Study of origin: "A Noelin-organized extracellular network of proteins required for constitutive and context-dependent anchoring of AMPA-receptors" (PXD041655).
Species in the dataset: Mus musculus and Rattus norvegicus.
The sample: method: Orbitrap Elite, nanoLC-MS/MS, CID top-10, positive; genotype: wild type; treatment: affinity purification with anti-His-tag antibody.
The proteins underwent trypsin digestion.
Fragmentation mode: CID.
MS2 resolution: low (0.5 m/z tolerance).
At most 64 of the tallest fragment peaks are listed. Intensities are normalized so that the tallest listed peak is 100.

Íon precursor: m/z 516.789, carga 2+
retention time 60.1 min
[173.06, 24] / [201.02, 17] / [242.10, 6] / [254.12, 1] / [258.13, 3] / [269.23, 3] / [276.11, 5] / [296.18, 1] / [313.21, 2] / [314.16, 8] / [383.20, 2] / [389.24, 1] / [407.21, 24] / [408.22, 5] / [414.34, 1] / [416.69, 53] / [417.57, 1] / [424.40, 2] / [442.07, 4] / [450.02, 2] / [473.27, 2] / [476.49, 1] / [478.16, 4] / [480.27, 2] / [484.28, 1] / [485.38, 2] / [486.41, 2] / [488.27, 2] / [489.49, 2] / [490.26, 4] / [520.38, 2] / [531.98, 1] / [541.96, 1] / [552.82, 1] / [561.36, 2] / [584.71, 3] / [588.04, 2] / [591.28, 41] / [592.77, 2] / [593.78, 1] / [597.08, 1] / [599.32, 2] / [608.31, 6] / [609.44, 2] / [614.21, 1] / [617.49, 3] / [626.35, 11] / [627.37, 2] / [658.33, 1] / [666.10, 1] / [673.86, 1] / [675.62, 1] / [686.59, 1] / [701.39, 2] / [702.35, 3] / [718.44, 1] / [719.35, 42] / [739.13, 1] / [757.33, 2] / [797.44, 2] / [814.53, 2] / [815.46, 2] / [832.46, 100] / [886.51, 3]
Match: SILQAIMEK
Confidence: 0.99
Elemental formula: C45H81N11O14S
Explained intensity: 81%
Backbone bonds with an ion: 7 of 8
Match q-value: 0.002
Neutral mass: 1031.563 Da
Fragment matches: a2 173.06; b2 201.02; y2-H2O 258.13; y2 276.11; b3 314.16; y3 407.21; y3 isotope 408.22; y7²⁺ 416.69; y4 520.38; y5 591.28; b6-H2O 608.31; b6 626.35; b6 isotope 627.37; y6-H2O 701.39; y6-NH3 702.35; y6 719.35; b7 757.33; y7-H2O 814.53; y7 832.46; b8 886.51